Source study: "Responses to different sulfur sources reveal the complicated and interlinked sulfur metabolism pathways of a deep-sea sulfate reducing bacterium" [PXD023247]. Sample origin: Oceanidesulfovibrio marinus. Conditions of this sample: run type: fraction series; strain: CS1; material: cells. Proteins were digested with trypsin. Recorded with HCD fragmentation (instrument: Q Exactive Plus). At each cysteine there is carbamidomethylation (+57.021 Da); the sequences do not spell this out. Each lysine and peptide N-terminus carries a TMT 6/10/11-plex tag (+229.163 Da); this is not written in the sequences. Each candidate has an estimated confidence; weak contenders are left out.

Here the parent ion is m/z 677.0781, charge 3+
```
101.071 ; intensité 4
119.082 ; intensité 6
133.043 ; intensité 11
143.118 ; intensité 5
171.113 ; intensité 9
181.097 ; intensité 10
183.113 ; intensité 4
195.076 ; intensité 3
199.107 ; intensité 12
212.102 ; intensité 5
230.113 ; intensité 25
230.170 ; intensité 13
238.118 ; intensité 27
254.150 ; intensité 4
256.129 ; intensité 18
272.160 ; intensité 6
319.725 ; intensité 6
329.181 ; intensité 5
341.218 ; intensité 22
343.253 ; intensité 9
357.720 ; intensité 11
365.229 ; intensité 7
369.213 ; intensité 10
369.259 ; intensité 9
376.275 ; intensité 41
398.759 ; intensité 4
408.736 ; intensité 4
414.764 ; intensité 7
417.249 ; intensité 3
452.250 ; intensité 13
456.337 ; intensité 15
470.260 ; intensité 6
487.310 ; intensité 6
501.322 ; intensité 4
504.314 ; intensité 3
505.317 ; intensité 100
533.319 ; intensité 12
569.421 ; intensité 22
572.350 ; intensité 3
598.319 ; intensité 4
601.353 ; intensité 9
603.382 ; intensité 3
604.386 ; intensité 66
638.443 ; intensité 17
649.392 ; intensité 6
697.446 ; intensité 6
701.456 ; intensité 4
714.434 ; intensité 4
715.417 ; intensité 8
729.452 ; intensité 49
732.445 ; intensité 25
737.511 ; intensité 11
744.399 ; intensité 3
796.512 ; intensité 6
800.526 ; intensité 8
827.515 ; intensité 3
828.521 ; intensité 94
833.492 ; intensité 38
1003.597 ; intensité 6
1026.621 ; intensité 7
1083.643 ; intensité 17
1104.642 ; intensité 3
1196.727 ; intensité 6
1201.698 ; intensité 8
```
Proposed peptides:
* IIICVPTGITQVEK, probability 99%
Modifications: only the fixed ones | Formula: C86[13C]8H163N19[15N]2O25S | Calculated mass: 2028.2059 Da | Explained intensity: 82% | Bond coverage: 13 of 13 | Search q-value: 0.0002 | Precursor neutral mass: 2028.212 Da | Order not shown by the fragments: none
Matched peaks: 101.071 imm Q; 133.043 imm C(cam); 143.118 int GI-CO; 171.113 int GI; 181.097 int PT-H2O; 199.107 int PT; 212.102 int TQ-H2O; 230.113 int TQ; 230.170 cleaved tag; 238.118 int PTG-H2O; 254.150 int TGI-H2O; 256.129 int PTG; 272.160 int TGI; 329.181 int TQV; 343.253 b1; 357.720 y4-H2O++; 369.213 int PTGI; 376.275 y1; 408.736 y5-NH3++; 417.249 y5++; 456.337 b2; 470.260 int PTGIT; 487.310 y2-H2O; 505.317 y2; 569.421 b3; 598.319 int PTGITQ; 601.353 y9++; 604.386 y3; 701.456 a4; 714.434 y4-H2O; 715.417 y4-NH3; 729.452 b4; 732.445 y4; 800.526 a5; 828.521 b5; 833.492 y5; 1003.597 y7; 1026.621 b7; 1083.643 b8; 1104.642 y8; 1196.727 b9; 1201.698 y9